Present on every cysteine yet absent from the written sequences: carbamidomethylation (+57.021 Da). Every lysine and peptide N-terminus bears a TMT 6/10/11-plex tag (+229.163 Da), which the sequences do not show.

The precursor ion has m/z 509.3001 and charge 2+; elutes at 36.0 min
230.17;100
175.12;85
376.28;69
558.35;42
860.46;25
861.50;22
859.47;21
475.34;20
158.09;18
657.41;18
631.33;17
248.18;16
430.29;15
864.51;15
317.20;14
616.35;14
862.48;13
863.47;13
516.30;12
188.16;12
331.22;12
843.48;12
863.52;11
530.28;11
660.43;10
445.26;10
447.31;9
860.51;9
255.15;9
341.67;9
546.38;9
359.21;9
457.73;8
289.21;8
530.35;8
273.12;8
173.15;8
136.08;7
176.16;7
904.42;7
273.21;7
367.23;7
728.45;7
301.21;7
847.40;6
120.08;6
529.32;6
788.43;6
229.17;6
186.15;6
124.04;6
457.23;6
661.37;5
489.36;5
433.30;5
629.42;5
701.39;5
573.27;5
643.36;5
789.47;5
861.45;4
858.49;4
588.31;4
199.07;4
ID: SLQVADR, probability 0.80 / SIINADR, probability 0.20
Another sequence also explains some of the peaks.
Explained peaks (best match):
| m/z | ion |
|---|---|
| 175.12 | y1 |
| 588.31 | y5 |
| 701.39 | y6 |
| 317.20 | b1 |
| 430.29 | b2 |
| 558.35 | b3 |
| 657.41 | b4 |
| 728.45 | b5 |
| 843.48 | b6 |
| 158.09 | y1-NH3 |
| 273.12 | y2-NH3 |
| 289.21 | a1 |
| 530.35 | a3 |
| 629.42 | a4 |
| 230.17 | whole tag |

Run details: The sample material stems from Mus musculus. Digestion of the proteins employed trypsin. Spectrometer: Orbitrap Fusion Lumos.